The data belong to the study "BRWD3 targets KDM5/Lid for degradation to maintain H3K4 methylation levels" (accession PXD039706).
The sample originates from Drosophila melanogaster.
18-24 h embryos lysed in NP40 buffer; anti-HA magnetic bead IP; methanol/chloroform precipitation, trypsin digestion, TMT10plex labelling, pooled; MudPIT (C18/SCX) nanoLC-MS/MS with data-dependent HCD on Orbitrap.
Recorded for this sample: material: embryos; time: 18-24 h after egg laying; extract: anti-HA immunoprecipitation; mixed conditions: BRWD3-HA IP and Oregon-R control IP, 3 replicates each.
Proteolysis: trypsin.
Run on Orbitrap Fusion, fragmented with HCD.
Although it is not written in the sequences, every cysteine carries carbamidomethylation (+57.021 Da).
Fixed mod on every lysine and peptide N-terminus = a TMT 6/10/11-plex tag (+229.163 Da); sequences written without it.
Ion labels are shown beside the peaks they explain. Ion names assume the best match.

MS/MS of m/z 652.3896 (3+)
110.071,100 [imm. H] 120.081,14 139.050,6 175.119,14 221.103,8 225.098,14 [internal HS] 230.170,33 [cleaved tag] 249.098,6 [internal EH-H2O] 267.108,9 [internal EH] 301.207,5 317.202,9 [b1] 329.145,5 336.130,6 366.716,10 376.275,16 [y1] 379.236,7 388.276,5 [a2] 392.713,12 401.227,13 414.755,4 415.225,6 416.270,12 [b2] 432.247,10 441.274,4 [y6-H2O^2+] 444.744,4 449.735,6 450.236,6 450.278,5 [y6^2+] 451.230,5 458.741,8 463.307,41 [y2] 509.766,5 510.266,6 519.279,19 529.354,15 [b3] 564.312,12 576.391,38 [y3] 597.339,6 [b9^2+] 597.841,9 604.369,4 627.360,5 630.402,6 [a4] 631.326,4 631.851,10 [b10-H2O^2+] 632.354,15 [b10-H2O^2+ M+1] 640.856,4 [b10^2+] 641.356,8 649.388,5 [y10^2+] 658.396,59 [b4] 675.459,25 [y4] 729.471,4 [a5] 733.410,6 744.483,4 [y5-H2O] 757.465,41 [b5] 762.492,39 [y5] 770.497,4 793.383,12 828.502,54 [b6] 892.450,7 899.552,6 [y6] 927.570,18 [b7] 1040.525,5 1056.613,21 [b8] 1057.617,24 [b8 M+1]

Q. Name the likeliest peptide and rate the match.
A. SVLEVAVEHSVLSK
Confidence in the match: very strong

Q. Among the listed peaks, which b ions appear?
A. b1, b2, b3, b4, b5, b6, b7, b8, b9 and b10.

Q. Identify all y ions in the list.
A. y1, y2, y3, y4, y5, y6 and y10.

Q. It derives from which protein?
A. 26S proteasome non-ATPase regulatory subunit 8 (Rpn12, Q9V436), residues 61 to 74.

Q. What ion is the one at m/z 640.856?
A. The m/z 640.856 peak is b10^2+, meaning the first 10 residues (SVLEVAVEHS), charge 2+.